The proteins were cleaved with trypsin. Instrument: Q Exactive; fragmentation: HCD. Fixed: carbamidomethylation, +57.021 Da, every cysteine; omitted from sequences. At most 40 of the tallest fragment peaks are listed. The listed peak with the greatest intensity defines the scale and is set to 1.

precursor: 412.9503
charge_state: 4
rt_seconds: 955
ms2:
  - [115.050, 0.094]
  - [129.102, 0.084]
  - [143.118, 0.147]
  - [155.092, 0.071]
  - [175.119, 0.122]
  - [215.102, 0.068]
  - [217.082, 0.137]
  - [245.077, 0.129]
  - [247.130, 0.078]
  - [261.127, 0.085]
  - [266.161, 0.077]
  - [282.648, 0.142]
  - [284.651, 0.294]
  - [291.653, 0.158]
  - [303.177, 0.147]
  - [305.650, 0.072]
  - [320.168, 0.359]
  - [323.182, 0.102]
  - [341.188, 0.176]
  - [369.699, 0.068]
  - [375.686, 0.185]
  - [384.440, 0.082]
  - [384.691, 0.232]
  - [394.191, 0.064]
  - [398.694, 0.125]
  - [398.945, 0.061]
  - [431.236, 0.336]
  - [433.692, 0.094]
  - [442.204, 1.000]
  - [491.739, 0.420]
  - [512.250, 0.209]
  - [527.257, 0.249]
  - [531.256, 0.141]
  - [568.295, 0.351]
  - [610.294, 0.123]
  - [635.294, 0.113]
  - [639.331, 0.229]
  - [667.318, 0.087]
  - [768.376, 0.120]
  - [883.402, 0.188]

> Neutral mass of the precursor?
Take the m/z, subtract 1.00728, multiply what remains by 4, and you get 1647.772 Da.

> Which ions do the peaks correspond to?
175.119: y1 +R
303.177: y2 +Q
431.236: y3 +Q
568.295: y4 +H
284.651: y4(2+)
639.331: y5 +A
320.168: y5(2+)
768.376: y6 +E
384.691: y6(2+)
883.402: y7 +D
442.204: y7(2+)
491.739: y8(2+) +V
527.257: y9(2+) +A
635.294: y11(2+) +SE
667.318: b5
375.686: y6-18(2+)
433.692: y7-17(2+)
215.102: internal VD
217.082: internal SE
245.077: internal DE

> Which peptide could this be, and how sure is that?
HK(+114.04)SEAVDEAHQQR
P(correct): 0.99

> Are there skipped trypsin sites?
There are none.

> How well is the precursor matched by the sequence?
Error +0.5 ppm vs. calculated m/z 412.9501.

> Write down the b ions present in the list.
b5.